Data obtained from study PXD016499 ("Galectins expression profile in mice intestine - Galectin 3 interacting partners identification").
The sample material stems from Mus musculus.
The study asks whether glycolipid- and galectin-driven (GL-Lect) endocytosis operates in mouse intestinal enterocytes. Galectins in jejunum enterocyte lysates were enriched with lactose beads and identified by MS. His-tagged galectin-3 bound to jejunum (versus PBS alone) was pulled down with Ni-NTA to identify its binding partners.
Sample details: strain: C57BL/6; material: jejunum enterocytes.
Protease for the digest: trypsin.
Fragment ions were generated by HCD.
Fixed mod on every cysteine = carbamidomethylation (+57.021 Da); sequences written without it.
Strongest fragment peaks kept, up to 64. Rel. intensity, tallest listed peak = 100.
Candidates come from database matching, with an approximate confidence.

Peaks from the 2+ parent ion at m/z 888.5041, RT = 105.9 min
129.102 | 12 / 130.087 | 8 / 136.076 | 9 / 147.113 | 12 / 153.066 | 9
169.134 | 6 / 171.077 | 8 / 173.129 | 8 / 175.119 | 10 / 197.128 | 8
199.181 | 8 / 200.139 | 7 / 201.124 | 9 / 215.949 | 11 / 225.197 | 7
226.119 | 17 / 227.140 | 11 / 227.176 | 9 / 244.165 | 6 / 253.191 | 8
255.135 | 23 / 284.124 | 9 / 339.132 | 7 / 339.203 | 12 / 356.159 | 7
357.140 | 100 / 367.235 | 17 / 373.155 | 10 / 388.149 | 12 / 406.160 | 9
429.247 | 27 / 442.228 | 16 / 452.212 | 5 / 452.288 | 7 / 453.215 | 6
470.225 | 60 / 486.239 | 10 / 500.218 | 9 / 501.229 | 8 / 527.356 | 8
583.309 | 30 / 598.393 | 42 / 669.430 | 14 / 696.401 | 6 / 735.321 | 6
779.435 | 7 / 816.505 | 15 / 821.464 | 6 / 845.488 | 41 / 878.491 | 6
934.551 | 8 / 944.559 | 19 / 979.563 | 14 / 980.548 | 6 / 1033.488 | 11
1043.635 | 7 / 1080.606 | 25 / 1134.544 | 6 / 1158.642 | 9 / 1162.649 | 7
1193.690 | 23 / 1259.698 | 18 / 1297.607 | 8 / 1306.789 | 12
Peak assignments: y1 +K at 147.113; y5 at 598.393; y6 +A at 669.430; y7 +F at 816.505; y8 +Y at 979.563; y9 +T at 1080.606; y10 +I at 1193.690; y11 +I at 1306.789; b2 +[+42.0106]-AG at 171.077; b4 +AD at 357.140; b5 +I at 470.225; b6 +I at 583.309; b7 +I at 696.401; y1-H2O at 129.102; y1-NH3 at 130.087; b2-H2O at 153.066; b4-H2O at 339.132; b5-H2O at 452.212; b8-H2O at 779.435; a5 at 442.228; int II-CO at 199.181; int PQ at 226.119; int II at 227.176; int PQL at 339.203; int PQLL at 452.288; imm. Y at 136.076
Best hit: [+42.0106]-AGADIIITYFAPQLLK, 0.80